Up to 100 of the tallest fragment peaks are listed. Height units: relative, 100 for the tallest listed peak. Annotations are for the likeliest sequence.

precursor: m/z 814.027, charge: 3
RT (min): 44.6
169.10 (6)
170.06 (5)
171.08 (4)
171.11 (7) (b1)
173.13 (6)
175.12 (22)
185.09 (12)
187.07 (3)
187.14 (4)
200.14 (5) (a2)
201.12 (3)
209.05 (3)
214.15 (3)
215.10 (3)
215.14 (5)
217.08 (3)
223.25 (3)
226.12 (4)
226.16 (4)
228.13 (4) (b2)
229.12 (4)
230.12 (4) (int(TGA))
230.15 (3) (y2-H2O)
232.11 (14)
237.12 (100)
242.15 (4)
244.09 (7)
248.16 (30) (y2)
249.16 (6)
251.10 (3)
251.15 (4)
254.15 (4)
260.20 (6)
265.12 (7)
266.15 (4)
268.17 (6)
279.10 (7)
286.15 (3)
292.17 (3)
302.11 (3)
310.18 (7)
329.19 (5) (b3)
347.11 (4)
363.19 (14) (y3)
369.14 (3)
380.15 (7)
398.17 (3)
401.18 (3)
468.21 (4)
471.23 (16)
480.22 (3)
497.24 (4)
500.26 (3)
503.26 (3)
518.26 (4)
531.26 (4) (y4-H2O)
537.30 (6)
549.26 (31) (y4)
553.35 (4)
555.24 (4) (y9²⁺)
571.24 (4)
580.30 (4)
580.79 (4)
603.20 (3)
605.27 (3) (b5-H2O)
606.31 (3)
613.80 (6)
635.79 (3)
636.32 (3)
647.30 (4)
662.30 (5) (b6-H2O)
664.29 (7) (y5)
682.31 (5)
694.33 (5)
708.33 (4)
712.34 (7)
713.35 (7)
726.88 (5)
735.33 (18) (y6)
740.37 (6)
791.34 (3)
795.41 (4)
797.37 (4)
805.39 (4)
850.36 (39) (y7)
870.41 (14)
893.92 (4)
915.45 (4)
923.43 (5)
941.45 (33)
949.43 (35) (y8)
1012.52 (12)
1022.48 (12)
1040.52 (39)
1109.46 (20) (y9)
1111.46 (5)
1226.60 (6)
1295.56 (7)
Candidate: [Carbamidomethyl]-LGTYMGHTGAVWC[Carbamidomethyl]VDADWDTK
Probability correct: 75%
Other contenders: LGTYMGH[Carbamidomethyl]TGAVWC[Carbamidomethyl]VDADWDTK (5%)

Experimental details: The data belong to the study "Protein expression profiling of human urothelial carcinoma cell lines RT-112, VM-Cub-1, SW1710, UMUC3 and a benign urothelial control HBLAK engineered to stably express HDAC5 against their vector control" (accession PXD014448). Material from Homo sapiens was analysed. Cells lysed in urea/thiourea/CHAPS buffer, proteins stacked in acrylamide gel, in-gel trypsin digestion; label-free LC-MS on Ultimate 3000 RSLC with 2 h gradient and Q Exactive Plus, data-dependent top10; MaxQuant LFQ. Experimental condition: strain: SW1710; material: cultured cells; genotype: empty vector control; health: urothelial carcinoma; medium: DMEM GlutaMAX with 10% fetal calf serum. Enzyme: trypsin. The experiment used HCD for fragmentation.